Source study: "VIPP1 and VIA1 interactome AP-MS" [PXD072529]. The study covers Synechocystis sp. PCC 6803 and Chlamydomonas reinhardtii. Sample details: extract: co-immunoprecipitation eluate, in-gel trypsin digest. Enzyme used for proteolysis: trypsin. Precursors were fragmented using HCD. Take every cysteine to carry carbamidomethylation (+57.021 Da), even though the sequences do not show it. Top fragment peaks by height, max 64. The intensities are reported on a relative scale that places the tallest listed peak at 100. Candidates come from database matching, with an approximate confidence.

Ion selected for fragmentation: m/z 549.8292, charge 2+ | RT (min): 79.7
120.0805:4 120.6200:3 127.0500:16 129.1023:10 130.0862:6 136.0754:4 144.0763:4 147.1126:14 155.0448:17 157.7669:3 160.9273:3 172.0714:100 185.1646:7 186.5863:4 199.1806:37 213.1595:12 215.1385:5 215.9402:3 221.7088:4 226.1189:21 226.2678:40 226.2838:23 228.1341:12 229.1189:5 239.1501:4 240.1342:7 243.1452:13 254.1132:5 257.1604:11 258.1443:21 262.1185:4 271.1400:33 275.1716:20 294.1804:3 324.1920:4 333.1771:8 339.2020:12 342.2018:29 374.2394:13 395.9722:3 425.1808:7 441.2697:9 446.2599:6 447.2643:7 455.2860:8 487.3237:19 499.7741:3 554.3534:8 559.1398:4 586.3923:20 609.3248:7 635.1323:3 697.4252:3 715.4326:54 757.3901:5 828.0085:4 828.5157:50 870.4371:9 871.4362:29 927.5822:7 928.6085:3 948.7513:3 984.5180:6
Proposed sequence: GNVLEVLVQK
Match confidence: 99%
Close rivals: none close
Monoisotopic mass: 1097.6445 Da
Bonds covered: 8 of 9
Organism: Chlamydomonas reinhardtii
Residues the ladder does not order: G1-N2
Fragment ions:
120.0805 4 ?
120.6200 3 ?
127.0500 16 ?
129.1023 10 y1-H2O
130.0862 6 y1-NH3
136.0754 4 ?
144.0763 4 a2
147.1126 14 y1
155.0448 17 b2-NH3
157.7669 3 ?
160.9273 3 ?
172.0714 100 b2
185.1646 7 internal VL-CO
186.5863 4 ?
199.1806 37 ?
213.1595 12 internal VL
215.1385 5 ?
215.9402 3 ?
221.7088 4 ?
226.1189 21 ?
226.2678 40 ?
226.2838 23 ?
228.1341 12 internal VQ
229.1189 5 internal EV
239.1501 4 ?
240.1342 7 ?
243.1452 13 a3
254.1132 5 b3-NH3
257.1604 11 y2-H2O
258.1443 21 y2-NH3
262.1185 4 ?
271.1400 33 b3
275.1716 20 y2
294.1804 3 ?
324.1920 4 internal VLE-H2O
333.1771 8 ?
339.2020 12 ?
342.2018 29 internal VLE
374.2394 13 y3
395.9722 3 ?
425.1808 7 ?
441.2697 9 internal VLEV
446.2599 6 ?
447.2643 7 ?
455.2860 8 internal LEVL
487.3237 19 y4
499.7741 3 ?
554.3534 8 ?
559.1398 4 ?
586.3923 20 y5
609.3248 7 ?
635.1323 3 ?
697.4252 3 y6-H2O
715.4326 54 y6
757.3901 5 ?
828.0085 4 ?
828.5157 50 y7
870.4371 9 ?
871.4362 29 ?
927.5822 7 y8
928.6085 3 ?
948.7513 3 ?
984.5180 6 ?